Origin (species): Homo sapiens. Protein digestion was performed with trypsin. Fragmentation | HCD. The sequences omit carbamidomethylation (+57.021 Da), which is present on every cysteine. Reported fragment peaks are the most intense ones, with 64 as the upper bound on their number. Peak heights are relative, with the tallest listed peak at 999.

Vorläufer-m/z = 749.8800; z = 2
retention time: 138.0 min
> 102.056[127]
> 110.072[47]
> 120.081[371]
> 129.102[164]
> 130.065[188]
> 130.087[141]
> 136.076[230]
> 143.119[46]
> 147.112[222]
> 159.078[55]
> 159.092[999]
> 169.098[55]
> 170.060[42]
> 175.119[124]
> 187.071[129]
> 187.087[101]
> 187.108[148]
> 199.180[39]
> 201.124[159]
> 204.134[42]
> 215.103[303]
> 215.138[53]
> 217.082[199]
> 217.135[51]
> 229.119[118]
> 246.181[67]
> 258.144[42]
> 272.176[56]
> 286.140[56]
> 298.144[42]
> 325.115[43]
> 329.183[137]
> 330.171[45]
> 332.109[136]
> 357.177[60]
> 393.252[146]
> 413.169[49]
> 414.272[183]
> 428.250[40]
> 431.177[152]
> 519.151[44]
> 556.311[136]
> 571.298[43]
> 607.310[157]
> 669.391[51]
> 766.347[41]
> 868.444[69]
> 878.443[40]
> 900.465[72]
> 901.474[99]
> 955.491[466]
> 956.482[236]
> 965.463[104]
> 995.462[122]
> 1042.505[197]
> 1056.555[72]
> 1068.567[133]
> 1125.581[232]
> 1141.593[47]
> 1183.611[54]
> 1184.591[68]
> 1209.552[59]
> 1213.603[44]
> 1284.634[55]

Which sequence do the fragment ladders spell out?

Precursor neutral mass is 1497.745 Da (m/z 749.8800, charge state 2+).

y ions in order from the C-terminus, measured from water plus a proton (19.018):
y1 147.112: +128.094 = K
y2 246.181: +99.069 = V
y3 393.252: +147.071 = F
y4 556.311: +163.059 = Y
y5 669.391: +113.080 = L/I
y 955.491: +286.100 = a gap that this step does not resolve
y 1068.567: +113.076 = L/I
y 1183.611: +115.044 = D
Between the last y ion and the whole peptide (MH+): 315.14 = tentatively E + W, order unknown

Stepping through the b ions from the N-terminus, beginning from a proton (1.007):
b2 215.103: +214.096 = tentatively D + V, order unknown
b4 431.177: +216.074 = tentatively D + T, or E + S, order unknown

Between the cleavages of b 215.103 and y 1183.611, by the precursor mass: 101.05 = T

Reading, N- to C-terminus: <gap 214.096>TDL<gap 286.100>LYFVK (unresolved stretches are given as masses). L = Leu or Ile.

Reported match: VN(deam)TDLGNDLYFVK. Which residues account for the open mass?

Gap 214.096 -> VN(deam) (214.095)
Gap 286.100 -> GND (286.091)
Whole peptide: calculated 1497.735 Da, measured 1497.745.

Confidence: 90%
Matched peaks: 147.112 y1; 246.181 y2; 393.252 y3; 556.311 y4; 669.391 y5; 955.491 y8; 1068.567 y9; 1183.611 y10; 1284.634 y11; 215.103 b2; 431.177 b4; 129.102 y1-18; 130.087 y1-17; 298.144 b3-18; 413.169 b4-18; 187.108 a2; 286.140 int(DLG); 332.109 int(N(deam)TD); 120.081 imm(F); 136.076 imm(Y)